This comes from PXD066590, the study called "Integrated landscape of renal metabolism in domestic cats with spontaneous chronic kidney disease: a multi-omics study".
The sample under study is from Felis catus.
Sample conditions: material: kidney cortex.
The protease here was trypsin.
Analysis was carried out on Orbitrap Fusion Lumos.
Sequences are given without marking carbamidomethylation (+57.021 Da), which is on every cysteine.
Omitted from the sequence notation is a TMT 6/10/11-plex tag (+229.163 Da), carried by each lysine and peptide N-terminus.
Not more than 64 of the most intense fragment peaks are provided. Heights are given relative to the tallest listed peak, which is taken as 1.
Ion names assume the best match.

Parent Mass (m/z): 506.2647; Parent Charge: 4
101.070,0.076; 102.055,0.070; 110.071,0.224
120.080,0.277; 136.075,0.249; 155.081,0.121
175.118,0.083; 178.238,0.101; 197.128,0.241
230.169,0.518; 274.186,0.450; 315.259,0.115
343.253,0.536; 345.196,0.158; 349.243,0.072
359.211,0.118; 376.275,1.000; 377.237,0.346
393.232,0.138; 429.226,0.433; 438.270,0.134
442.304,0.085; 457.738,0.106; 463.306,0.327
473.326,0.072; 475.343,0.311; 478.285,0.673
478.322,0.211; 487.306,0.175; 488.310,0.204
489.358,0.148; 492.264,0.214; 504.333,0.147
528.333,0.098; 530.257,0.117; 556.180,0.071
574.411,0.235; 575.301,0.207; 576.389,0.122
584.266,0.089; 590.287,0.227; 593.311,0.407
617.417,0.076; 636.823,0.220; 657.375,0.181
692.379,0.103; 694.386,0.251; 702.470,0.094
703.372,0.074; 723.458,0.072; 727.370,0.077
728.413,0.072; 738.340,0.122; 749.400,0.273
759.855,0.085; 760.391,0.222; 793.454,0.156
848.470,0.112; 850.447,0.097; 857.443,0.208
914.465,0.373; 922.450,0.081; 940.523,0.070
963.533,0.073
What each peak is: 101.070 [imm(Q)]; 110.071 [imm(H)]; 120.080 [imm(F)]; 230.169 [intact tag]; 345.196 [b1]; 376.275 [y1]; 487.306 [y2-17]; 492.264 [b2]; 504.333 [y2]; 530.257 [y7(2+)]; 575.301 [b3-18]; 593.311 [b3]; 636.823 [b10(2+)]; 692.379 [b4]; 759.855 [b12(2+)]; 850.447 [b6]; 922.450 [y6]; 963.533 [b7]
Proposed peptide: DFTVSALHGDMDQK [high, 99%]
Mods: only the fixed ones | Precursor mass error: +0.2 ppm | Bond coverage: 10 of 13 | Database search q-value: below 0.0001 | Protein: RNA helicase (EIF4A2, A0ABI7ZCN2) | Residues: 324-337 | Taxon: Felis catus | Precursor neutral mass: 2021.030 Da